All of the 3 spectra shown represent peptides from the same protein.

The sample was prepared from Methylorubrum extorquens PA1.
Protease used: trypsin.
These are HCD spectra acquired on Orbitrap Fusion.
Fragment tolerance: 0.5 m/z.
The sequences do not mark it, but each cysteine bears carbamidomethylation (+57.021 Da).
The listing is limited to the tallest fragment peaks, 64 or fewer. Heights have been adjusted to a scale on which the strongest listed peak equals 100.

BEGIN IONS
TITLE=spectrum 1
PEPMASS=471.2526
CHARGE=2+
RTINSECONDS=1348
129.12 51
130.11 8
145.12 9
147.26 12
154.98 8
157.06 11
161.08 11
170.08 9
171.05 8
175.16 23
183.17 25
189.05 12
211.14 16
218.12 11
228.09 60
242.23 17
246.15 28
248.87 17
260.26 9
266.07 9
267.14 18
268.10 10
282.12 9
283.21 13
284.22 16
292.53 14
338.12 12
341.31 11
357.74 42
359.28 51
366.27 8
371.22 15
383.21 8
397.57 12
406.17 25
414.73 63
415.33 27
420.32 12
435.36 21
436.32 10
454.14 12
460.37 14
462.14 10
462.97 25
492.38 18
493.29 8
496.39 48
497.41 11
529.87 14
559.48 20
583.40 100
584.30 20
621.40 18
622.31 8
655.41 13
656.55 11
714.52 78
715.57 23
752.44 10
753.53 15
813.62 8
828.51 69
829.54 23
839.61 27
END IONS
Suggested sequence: INMSHLAR
Chance of being right: 99%
Alternatives: -
Assignments:
175.16	y(1)
211.14	b(2)-NH3
228.09	b(2)
246.15	y(2)
248.87	y(4)(2+)
341.31	y(3)-H2O or b(3)-H2O
357.74	y(6)(2+)
359.28	y(3) or b(3)
414.73	y(7)(2+)
496.39	y(4)
497.41	y(4) isotope
583.40	y(5)
584.30	y(5) isotope
714.52	y(6)
715.57	y(6) isotope
828.51	y(7)
829.54	y(7) isotope

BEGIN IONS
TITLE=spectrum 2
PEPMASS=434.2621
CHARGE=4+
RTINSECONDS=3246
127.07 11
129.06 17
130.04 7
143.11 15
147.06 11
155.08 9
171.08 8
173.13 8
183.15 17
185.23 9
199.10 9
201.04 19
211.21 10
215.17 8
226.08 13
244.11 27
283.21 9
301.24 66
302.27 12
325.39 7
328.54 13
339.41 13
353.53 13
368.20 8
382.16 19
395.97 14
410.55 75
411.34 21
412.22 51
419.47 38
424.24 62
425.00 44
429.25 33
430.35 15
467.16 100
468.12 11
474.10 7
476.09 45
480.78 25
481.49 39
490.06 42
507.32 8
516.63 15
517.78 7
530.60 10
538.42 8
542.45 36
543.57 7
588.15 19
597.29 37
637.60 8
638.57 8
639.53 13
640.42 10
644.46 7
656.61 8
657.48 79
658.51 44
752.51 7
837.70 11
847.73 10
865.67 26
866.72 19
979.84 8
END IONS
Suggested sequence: EAKRPIGILVDLQGPK
Chance of being right: 99%
Alternatives: -
Assignments:
129.06	y(1)-H2O
147.06	y(1)
173.13	a(2)
183.15	b(2)-H2O
201.04	b(2)
215.17	y(4)(2+)
244.11	y(2)
301.24	y(3)
429.25	y(4)
490.06	b(9)(2+)
542.45	y(5)
543.57	y(5) isotope
588.15	b(11)-H2O(2+)
597.29	b(11)(2+)
644.46	b(12)-H2O(2+)
657.48	y(6)
658.51	y(6) isotope
752.51	b(7)
865.67	b(8)
866.72	b(8) isotope

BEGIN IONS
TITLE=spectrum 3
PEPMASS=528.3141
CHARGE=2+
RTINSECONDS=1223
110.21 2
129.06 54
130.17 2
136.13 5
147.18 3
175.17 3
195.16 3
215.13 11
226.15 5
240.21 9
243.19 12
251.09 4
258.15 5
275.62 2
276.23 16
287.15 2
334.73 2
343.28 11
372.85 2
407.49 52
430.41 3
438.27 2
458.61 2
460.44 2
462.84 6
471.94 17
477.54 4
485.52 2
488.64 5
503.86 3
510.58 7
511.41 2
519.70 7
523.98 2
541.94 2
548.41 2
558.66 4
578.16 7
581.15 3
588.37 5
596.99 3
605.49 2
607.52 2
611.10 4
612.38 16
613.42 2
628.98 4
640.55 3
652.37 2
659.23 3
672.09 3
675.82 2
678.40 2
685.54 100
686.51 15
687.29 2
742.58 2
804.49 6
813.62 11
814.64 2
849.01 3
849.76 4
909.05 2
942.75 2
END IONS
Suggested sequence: IEKPQALTR
Chance of being right: 99%
Alternatives: -
Assignments:
175.17	y(1)
215.13	a(2)
243.19	b(2)
258.15	y(2)-H2O
276.23	y(2)
343.28	a(3)
407.49	y(7)(2+)
460.44	y(4)
471.94	y(8)(2+)
588.37	y(5)
685.54	y(6)
686.51	y(6) isotope
813.62	y(7)
814.64	y(7) isotope

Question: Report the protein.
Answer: Pyruvate kinase (pyk, A0A1S1P7P5).

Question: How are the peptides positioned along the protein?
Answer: INMSHLAR (36-43), EAKRPIGILVDLQGPK (59-74), IEKPQALTR (218-226).

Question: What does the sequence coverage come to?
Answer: 7% of the sequence (33 out of 478 residues).